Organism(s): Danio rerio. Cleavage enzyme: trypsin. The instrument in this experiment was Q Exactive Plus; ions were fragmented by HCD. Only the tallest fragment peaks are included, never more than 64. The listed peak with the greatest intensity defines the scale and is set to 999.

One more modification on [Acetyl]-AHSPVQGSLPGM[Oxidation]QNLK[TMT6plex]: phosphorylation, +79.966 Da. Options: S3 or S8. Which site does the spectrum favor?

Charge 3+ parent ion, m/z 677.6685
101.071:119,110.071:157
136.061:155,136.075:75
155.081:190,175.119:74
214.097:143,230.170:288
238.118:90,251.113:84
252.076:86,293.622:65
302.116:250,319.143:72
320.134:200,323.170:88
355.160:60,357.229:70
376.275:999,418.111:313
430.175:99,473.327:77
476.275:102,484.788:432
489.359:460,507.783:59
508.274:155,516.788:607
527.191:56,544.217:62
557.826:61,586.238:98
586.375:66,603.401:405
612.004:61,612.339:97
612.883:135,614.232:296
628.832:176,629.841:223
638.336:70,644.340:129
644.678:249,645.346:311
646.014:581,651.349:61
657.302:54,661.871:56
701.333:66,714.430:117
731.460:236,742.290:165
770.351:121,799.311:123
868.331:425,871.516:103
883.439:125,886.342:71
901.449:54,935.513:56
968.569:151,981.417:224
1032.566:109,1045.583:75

The modified site is S3, giving [Acetyl]-AHS[Phospho]PVQGSLPGM[Oxidation]QNLK[TMT6plex]. S3 accounts for b3+ at 418.111, b5+ at 614.232 and b6+ at 742.290, which S8 cannot do.

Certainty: 0.99
Assignments:
y1+	376.28
y2+	489.36
y3+	603.40
y4+	731.46
y6+	935.51
y7+	1032.57
y7++	516.79
b2+	251.11
b3+	418.11
b5+	614.23
b6+	742.29
b7+	799.31
b8+	886.34
y3-NH3+	586.38
y4-NH3+	714.43
y6-CH4SO+	871.52
y7-CH4SO+	968.57
y7-CH4SO++	484.79
y7-NH3++	508.27
b3-H3PO4+	320.13
b7-H3PO4+	701.33
b8-H2O+	868.33
b9-H3PO4+	901.45
b9-H2O+	981.42
a5+	586.24
int. PG	155.08
int. PGM[Oxidation]	302.12
int. PGM[Oxidation]Q	430.18
int. PGM[Oxidation]QN	544.22
int. PGM[Oxidation]QNL	657.30
Q immonium	101.07
H immonium	110.07
cleaved tag	230.17